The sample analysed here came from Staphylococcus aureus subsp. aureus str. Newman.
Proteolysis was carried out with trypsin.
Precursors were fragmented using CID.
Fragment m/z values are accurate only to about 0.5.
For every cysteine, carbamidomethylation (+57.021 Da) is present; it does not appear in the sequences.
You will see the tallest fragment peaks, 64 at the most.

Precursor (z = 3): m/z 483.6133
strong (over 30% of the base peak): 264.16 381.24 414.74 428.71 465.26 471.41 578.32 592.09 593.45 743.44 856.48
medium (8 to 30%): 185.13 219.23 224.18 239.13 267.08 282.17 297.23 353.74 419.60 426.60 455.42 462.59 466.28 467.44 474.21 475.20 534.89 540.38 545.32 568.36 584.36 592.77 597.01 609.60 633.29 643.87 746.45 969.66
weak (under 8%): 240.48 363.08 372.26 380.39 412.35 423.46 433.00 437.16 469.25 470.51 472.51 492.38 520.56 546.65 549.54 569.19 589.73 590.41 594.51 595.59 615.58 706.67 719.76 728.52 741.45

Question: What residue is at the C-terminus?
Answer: Arginine, symbol R.

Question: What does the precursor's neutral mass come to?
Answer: By the relation M = (m/z − 1.00728) × 3, M is 1447.818 Da.

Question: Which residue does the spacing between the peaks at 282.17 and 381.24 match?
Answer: Observed 99.07, residue mass 99.07, matched to valine (V).

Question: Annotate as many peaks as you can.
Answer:
| m/z | ion |
|---|---|
| 856.48 | b7 |
| 593.45 | y5 |
| 428.71 | b7++ |
| 381.24 | y3 |
| 743.44 | b6 |
| 264.16 | y2-H2O |
| 534.89 | b9++ |
| 282.17 | y2 |
| 297.23 | y5++ |
| 353.74 | y6++ |
| 224.18 | b2 |
| 185.13 | y1 |
| 969.66 | b8 |
| 633.29 | b11++ |
| 584.36 | b10++ |
| 372.26 | b6++ |
| 469.25 | b4-NH3 |
| 594.51 | y5 13C |

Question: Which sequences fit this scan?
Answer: {"SK[+8.0142]FDEQIIVVPR[+10.0083]": "99%"}

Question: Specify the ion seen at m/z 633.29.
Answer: The peak at m/z 633.29 is assigned to b11++, which represents the first 11 residues (SKFDEQIIVVP), charge 2+.